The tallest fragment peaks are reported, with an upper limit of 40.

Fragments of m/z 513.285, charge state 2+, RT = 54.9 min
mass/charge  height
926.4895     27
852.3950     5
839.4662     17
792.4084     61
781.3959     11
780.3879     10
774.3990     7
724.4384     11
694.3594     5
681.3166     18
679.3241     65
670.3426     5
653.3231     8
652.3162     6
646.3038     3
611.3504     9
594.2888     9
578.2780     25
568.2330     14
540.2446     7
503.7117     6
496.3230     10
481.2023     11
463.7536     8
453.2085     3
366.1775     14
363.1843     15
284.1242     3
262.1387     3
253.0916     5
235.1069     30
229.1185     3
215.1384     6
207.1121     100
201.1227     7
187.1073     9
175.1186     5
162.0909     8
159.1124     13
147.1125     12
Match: VSDIDHIVK (near certain, 99%)
Modifications: none
Bond coverage: 7 of 8
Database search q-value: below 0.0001
Organism: Bdellovibrio bacteriovorus
Precursor neutral mass: 1024.555 Da
Residues the ladder does not order: H6-I7
Ions assigned: 147.1125 y_1+, 159.1124 a_2+, 187.1073 b_2+, 284.1242 b_3-H2O+, 366.1775 int(IDH), 463.7536 y_8++, 481.2023 int(DIDH), 496.3230 y_4+, 611.3504 y_5+, 724.4384 y_6+, 780.3879 b_7+, 839.4662 y_7+, 926.4895 y_8+

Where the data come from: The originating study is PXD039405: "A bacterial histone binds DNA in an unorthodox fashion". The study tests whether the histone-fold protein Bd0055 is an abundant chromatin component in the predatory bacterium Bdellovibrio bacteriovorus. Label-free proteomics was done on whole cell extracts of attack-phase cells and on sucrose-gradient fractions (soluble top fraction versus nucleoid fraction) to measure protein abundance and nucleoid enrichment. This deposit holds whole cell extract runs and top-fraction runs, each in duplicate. Experimental condition: organism: Bdellovibrio bacteriovorus; material: cells; extract: whole cell extract; method: Q Exactive, HCD, 120 min gradient. The protein sample was treated with trypsin for digestion. The peptide ions were fragmented by HCD.